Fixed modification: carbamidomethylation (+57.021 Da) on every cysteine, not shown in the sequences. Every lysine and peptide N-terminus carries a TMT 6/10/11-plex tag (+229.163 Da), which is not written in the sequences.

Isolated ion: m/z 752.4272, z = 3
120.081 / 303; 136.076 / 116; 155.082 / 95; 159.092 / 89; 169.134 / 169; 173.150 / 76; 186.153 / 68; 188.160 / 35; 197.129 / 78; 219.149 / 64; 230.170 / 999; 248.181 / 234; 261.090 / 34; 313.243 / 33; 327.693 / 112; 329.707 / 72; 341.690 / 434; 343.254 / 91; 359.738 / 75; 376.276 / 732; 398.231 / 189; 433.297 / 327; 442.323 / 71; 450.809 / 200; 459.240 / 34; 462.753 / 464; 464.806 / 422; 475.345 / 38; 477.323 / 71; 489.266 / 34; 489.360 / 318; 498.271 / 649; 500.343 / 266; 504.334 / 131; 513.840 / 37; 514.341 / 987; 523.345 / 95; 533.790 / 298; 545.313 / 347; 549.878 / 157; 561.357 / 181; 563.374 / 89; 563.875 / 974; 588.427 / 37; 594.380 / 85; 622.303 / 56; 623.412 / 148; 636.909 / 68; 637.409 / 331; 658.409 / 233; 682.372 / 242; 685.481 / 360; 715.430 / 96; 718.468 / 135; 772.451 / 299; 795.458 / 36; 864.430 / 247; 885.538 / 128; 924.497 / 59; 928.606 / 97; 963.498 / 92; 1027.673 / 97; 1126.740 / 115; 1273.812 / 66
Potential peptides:
* ISDHLEAAMEMIPVLK (fairly confident, 90%)
PTMs: only the fixed ones | Elemental formula: C95[13C]8H173N21[15N]2O28S2 | Monoisotopic mass: 2254.2471 Da | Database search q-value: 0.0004 | Protein: Dimethylglycine dehydrogenase, mitochondrial (Dmgdh, Q9DBT9) | Taxon: Mus musculus | Residues whose order the peaks leave open: S2-D3, M9-I12
Fragment ions: 376.276 [y1], 489.360 [y2], 588.427 [y3], 685.481 [y4], 343.254 [b1], 545.313 [b3], 682.372 [b4], 341.690 [b4^2], 795.458 [b5], 398.231 [b5^2], 924.497 [b6], 462.753 [b6^2], 498.271 [b7^2], 533.790 [b8^2], 489.266 [b7-H2O^2], 230.170 [tag ion]

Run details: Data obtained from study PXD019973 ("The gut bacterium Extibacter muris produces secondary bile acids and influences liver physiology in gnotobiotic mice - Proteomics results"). The material is from Mus musculus. The enzyme used for digestion was trypsin. Instrument | Q Exactive HF.